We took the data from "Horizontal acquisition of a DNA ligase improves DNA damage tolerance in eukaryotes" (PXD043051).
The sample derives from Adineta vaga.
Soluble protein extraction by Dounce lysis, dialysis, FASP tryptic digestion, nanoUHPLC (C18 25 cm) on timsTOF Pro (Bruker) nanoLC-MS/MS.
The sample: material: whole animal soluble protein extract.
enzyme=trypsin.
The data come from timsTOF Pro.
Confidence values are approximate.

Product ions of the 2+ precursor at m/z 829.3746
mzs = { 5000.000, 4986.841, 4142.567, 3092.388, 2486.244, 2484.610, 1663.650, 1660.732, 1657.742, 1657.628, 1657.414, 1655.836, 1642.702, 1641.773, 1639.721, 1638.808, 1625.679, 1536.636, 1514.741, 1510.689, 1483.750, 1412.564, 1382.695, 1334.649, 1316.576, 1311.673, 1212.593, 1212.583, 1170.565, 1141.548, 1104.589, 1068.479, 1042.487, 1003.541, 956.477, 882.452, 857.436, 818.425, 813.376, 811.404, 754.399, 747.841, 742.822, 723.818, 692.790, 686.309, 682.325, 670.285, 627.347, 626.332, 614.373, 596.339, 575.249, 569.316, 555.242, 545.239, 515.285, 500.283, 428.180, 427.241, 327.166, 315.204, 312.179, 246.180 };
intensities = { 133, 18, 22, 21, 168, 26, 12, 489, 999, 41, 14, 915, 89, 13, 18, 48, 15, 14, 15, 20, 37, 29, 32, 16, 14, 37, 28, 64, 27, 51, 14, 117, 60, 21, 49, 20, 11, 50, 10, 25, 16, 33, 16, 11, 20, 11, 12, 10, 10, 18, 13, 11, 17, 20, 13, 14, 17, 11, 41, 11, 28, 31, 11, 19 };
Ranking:
* YC(cam)DDTGKSDEQIVK [fairly confident, 90%]
PTMs: carbamidomethylation on C2 | Molecular formula: C68H108N18O28S | Precursor error: +2.7 ppm | Matched intensity: 28%
Assigned peaks: 1657.742 = precursor | 818.425 = y7 | 747.841 = y13^2+ | 1412.564 = b12 | 1003.541 = y9 | 246.180 = y2 | 1334.649 = y12 | 1104.589 = y10